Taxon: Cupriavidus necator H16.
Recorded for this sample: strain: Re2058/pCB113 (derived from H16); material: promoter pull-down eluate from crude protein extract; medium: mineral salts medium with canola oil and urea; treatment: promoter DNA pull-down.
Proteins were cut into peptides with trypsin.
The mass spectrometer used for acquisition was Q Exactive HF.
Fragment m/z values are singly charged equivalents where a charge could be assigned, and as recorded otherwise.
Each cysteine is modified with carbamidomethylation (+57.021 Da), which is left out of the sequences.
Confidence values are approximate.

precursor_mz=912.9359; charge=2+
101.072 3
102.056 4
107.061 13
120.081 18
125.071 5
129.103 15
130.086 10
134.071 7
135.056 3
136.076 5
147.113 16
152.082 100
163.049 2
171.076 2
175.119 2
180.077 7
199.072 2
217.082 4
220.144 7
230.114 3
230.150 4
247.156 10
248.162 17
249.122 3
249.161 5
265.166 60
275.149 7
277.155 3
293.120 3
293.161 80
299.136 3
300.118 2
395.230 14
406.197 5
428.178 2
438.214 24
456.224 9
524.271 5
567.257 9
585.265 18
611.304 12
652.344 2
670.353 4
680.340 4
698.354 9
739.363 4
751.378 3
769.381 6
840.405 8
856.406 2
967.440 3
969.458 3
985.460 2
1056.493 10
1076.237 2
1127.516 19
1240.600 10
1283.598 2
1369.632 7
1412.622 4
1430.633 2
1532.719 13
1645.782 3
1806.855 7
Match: [Acetyl]-HLYEIASETQSEFTK
Match probability: 75%
What each peak is: 152.082: a1 | 293.161: b2 | 265.166: a2 | 438.214: b3-H2O | 1127.516: y10 | 585.265: b4 | 120.081: immonium F | 248.162: y2 | 147.113: y1 | 129.103: y1-H2O | 395.230: y3 | 1532.719: y13 | 611.304: y5 | 1056.493: y9 | 1240.600: y11 | 130.086: y1-NH3 | 456.224: b3 | 567.257: b4-H2O | 698.354: b5 | 840.405: y7 | 180.077: b1 | 275.149: b2-H2O | 1369.632: y12 | 769.381: b6 | 406.197: int LYE | 136.076: immonium Y | 524.271: y4 | 249.161: int LY-CO | 217.082: int SE | 680.340: b5-H2O | 670.353: a5 | 739.363: y6 | 230.150: y2-H2O | 102.056: immonium E | 1412.622: b12-H2O | 101.072: immonium Q | 751.378: b6-H2O | 230.114: int TQ | 969.458: y8 | 249.122: int FT | 1645.782: y14 | 967.440: b8-H2O | 277.155: int LY | 985.460: b8 | 1283.598: b11-H2O | 199.072: int SE-H2O | 1430.633: b12 | 856.406: b7